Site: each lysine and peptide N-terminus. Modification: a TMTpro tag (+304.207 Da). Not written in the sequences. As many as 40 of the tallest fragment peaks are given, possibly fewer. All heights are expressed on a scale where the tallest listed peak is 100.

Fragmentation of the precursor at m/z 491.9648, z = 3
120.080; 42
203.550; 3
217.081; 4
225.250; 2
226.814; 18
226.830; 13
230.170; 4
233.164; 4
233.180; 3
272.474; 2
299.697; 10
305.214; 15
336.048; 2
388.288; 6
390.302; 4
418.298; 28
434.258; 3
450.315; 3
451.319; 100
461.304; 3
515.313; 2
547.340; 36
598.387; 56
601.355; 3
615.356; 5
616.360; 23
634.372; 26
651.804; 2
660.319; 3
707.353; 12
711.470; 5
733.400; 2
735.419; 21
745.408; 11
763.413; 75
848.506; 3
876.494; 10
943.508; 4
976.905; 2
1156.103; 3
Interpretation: LESELFK - 50% / IESELFK - 50%
Leucine and isoleucine cannot be told apart here.
Measured neutral mass: 1472.873 Da
Peak identities under the best match:
imm(F): 120.08
int(ES): 217.08
y2 2+: 299.70
whole tag: 305.21
a1: 390.30
b1: 418.30
y1: 451.32
b2: 547.34
y2: 598.39
b3-H2O: 616.36
b3: 634.37
y3: 711.47
a4: 735.42
b4-H2O: 745.41
b4: 763.41
a5: 848.51
b5: 876.49

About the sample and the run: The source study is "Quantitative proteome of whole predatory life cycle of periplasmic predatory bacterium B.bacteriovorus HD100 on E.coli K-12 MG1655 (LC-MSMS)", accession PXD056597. The analysed material came from Bdellovibrio bacteriovorus HD100. Proteins were digested with trypsin. The instrument used was Orbitrap Fusion Lumos.